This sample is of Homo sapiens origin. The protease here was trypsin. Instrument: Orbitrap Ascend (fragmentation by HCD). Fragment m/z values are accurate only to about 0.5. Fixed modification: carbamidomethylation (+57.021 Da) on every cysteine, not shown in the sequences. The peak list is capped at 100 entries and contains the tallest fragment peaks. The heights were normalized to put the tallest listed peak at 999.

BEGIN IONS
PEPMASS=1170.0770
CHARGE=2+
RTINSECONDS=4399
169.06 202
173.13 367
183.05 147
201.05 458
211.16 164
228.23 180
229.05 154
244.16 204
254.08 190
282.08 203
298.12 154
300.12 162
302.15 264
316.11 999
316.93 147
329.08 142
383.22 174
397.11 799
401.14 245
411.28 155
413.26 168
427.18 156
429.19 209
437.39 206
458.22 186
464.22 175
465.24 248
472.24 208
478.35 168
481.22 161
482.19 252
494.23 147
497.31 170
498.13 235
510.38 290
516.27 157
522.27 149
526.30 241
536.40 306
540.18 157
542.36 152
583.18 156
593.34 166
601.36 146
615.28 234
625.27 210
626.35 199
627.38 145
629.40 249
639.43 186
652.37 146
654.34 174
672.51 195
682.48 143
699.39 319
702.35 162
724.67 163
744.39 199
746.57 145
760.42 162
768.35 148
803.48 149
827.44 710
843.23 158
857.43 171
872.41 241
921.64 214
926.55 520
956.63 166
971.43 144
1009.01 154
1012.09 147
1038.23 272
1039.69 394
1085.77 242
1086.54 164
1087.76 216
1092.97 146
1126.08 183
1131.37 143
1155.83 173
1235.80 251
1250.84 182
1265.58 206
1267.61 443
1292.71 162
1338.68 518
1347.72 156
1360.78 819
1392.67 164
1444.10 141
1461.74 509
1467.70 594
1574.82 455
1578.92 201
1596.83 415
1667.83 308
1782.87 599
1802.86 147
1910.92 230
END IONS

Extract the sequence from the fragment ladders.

Precursor m/z 1170.0770 at 2+ works out to 2338.139 Da neutral mass.

y series (read from the C-terminus; start 19.018, water plus a proton):
y2 302.15: +283.13 = a gap consistent with P + W
y3 465.24: +163.09 = Y
y4 536.40: +71.16 = A
y5 699.39: +162.99 = Y
y6 827.44: +128.05 = K/Q
y7 926.55: +99.11 = V
y8 1039.69: +113.14 = L/I
y10 1267.61: +227.92 = a gap consistent with D + L/I, or E + V, or M + P, or N + N
y11 1338.68: +71.07 = A
y12 1467.70: +129.02 = E
y13 1596.83: +129.13 = E
y14 1667.83: +71.00 = A
y15 1782.87: +115.04 = D
y16 1910.92: +128.05 = K/Q
Gap between the last y ion and the whole peptide (MH+): 428.23 = unidentified residues

The b ladder begins at 1.007 (a proton) and is read from the N-terminus:
b2 201.05: +200.04 = a gap consistent with A + E, or L/I + S, or T + V
b3 316.11: +115.06 = D
b4 429.19: +113.08 = L/I
b(n) 872.41: +443.22 = unidentified residues

From these steps alone: [200.04]DL(K/Q)DAEEA[227.92]LV(K/Q)YAY[283.13]. Read L as L or I.

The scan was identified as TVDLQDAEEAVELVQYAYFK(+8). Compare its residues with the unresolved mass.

TV accounts for the 200.04 gap (calc. 200.116).
VE accounts for the 227.92 gap (calc. 228.111).
FK(+8) accounts for the 283.13 gap (calc. 283.178).
The whole peptide comes to 2338.146 Da, against 2338.139 measured.

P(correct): 0.99
Fragment matches: b3 316.11, y6 827.44, y15 1782.87, y12 1467.70, y7 926.55, y11 1338.68, b2 201.05, y10 1267.61, y13 1596.83, y8 1039.69, a2 173.13, y5 699.39, y14 1667.83, y4 536.40, y2 302.15, y3 465.24, a4 401.14, b8 872.41, y16 1910.92, b4 429.19, b6-18 654.34, b5-17 540.18, b4-18 411.28, b3-18 298.12, b2-18 183.05